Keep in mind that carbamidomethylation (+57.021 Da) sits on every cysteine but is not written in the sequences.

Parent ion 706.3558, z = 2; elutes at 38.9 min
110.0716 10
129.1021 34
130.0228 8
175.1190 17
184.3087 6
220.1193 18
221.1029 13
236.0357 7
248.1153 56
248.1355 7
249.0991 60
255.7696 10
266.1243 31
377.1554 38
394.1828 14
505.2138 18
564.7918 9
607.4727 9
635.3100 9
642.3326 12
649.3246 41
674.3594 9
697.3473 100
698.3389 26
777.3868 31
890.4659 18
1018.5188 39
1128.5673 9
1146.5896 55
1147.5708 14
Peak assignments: y1 +R = 175.12, y7 = 649.32, y8 +Q = 777.39, y9 +L = 890.47, y10 +Q = 1018.52, y11 +Q = 1146.59, y12++ +H = 642.33, b2 +QH = 266.12, b3 +Q = 394.18, y11-H2O = 1128.57, y11-H2O++ = 564.79, b2-H2O = 248.12, b2-NH3 = 249.10, b3-NH3 = 377.16, b4-NH3 = 505.21, parent-H2O++ = 697.35, immonium H = 110.07
Call: QHQQLQSAASSAR 99%
Mods: none | Chemical formula: C56H94N22O21 | Theoretical neutral mass: 1410.6964 Da | Error: +0.5 ppm | Cleavages seen: 7 of 12 | Stretches of unproven order: S7-A12

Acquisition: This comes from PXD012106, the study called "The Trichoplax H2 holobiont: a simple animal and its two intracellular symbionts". The sample was obtained from Trichoplax sp. H2. Sample conditions: material: whole animals. Protein cleavage by trypsin. Peptides were fragmented with HCD and the spectra were recorded on Q Exactive.